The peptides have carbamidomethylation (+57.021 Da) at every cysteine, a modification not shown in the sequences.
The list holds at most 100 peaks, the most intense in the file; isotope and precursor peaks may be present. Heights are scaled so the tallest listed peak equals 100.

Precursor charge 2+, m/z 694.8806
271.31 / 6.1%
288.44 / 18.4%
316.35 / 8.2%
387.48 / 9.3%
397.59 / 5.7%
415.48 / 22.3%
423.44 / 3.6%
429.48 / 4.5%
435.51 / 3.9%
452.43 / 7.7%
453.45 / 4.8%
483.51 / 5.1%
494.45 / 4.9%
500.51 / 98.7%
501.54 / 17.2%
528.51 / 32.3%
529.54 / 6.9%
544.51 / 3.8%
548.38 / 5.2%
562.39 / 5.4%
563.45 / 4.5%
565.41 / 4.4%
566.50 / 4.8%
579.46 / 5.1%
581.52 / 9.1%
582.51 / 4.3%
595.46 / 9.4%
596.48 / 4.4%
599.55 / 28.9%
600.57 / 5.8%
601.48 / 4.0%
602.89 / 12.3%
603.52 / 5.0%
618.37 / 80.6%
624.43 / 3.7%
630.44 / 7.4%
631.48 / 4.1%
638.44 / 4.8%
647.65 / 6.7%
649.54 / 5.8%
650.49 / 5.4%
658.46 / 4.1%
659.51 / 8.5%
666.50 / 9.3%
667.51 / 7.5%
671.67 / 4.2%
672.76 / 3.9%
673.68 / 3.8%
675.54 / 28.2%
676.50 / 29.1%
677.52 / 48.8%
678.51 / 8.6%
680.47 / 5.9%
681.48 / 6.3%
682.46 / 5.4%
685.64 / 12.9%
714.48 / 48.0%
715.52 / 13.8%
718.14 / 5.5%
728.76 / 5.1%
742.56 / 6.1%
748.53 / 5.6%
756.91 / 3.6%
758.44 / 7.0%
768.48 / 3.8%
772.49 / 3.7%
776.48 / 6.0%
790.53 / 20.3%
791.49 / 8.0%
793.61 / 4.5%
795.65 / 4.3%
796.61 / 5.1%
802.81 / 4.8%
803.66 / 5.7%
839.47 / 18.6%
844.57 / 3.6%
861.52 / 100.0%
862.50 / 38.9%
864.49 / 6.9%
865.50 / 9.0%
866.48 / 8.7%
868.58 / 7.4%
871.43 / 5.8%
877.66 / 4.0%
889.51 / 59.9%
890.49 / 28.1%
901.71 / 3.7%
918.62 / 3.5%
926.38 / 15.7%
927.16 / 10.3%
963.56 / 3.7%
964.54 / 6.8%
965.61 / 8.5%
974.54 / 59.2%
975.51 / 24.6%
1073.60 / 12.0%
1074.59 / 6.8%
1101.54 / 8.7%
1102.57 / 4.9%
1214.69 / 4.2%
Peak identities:
m/z 271.31: y2-NH3
m/z 288.44: y2 or a3
m/z 316.35: b3
m/z 387.48: a4
m/z 415.48: b4
m/z 500.51: y4
m/z 501.54: y4 13C
m/z 528.51: b5
m/z 529.54: b5 13C
m/z 581.52: y5-H2O
m/z 599.55: y5
m/z 600.57: y5 13C
m/z 602.89: y10++
m/z 675.54: b6
m/z 714.48: y6
m/z 715.52: y6 13C
m/z 772.49: b7-H2O
m/z 790.53: b7
m/z 791.49: b7 13C
m/z 844.57: y7-NH3
m/z 861.52: y7
m/z 862.50: y7 13C
m/z 889.51: b8
m/z 890.49: b8 13C
m/z 974.54: y8
m/z 975.51: y8 13C
m/z 1073.60: y9
m/z 1074.59: y9 13C
m/z 1101.54: b10
m/z 1102.57: b10 13C
m/z 1214.69: b11
Ranking:
1. LAMVLFDVPDIR	90%
PTMs: none
Calculated monoisotopic mass: 1387.7534 Da
Mass error: -4.8 ppm
Matched intensity: 57%
Bonds covered: 9 of 11
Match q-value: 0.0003
Residues whose order the peaks leave open: L1-A2, P9-D10

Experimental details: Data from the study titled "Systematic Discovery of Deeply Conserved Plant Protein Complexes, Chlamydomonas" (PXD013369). The origin of the sample is Chlamydomonas reinhardtii. Experimental condition: run type: fraction series; material: whole cells; fraction: 50. The proteins were cleaved with trypsin. Fragmentation used: CID. Low-resolution MS/MS; allow 0.5 m/z on fragment masses.